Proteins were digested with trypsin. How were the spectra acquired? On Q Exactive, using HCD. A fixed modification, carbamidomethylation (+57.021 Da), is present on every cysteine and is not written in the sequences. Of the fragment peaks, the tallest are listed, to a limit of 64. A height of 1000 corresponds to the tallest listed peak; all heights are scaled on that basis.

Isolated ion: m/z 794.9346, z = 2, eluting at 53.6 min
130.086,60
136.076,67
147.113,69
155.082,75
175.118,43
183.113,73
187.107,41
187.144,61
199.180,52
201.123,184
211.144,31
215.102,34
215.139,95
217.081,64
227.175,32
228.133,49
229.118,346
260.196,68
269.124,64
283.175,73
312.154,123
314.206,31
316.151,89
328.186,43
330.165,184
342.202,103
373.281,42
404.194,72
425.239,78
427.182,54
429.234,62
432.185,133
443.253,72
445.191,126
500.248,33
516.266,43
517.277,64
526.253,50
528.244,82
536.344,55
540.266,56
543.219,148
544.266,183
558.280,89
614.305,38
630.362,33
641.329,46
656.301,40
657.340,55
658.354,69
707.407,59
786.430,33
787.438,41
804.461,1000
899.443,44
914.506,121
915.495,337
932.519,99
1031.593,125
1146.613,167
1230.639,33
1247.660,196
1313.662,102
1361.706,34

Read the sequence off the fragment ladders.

The neutral mass of the precursor (m/z 794.9346, 2+) is 1587.855 Da.

For the y series, read from the C-terminus and start from water plus a proton (19.018):
y1 147.113: +128.095 = K
y2 260.196: +113.083 = L/I
y3 373.281: +113.085 = L/I
y4 536.344: +163.063 = Y
y6 707.407: +171.063 = a gap consistent with G + N
y7 804.461: +97.054 = P
y8 932.519: +128.058 = Q
y9 1031.593: +99.074 = V
y10 1146.613: +115.020 = D
y11 1247.660: +101.047 = T
Beyond the last y ion, up to the whole peptide (MH+): 341.20 = an open gap

b series, read from the N-terminus, beginning at a proton (1.007):
b2 229.118: +228.111 = a gap consistent with D + L/I, or E + V, or M + P
b3 342.202: +113.084 = L/I
b4 443.253: +101.051 = T
b5 558.280: +115.027 = D
b6 657.340: +99.060 = V

What the steps support is <228.111>LTDVQP<171.063>YLLK; they leave the rest open. Any L could be I.

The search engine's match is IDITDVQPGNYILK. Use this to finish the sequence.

ID accounts for the 228.111 gap (calc. 228.111).
GN accounts for the 171.063 gap (calc. 171.064).
Its calculated mass is 1587.851 Da, and the precursor gives 1587.855.

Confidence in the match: confident, 99%
Explained peaks: 130.086 is y1-NH3; 136.076 is imm(Y); 147.113 is y1; 155.082 is int. PG; 187.107 is int. DV-CO; 187.144 is int. IT-CO; 199.180 is int. IL-CO; 201.123 is a2; 215.102 is int. DV; 215.139 is int. IT; 217.081 is int. TD; 227.175 is int. IL; 228.133 is int. VQ; 229.118 is b2; 260.196 is y2; 269.124 is int. PGN; 312.154 is int. DIT-H2O; 314.206 is a3; 316.151 is int. TDV; 330.165 is int. DIT; 342.202 is b3; 373.281 is y3; 425.239 is b4-H2O; 429.234 is int. ITDV; 432.185 is int. PGNY; 443.253 is b4; 445.191 is int. DITD; 536.344 is y4; 540.266 is b5-H2O; 558.280 is b5; 657.340 is b6; 658.354 is int. PGNYIL; 707.407 is y6; 787.438 is y7-NH3; 804.461 is y7; 915.495 is y8-NH3; 932.519 is y8; 1031.593 is y9; 1146.613 is y10; 1230.639 is y11-NH3; 1247.660 is y11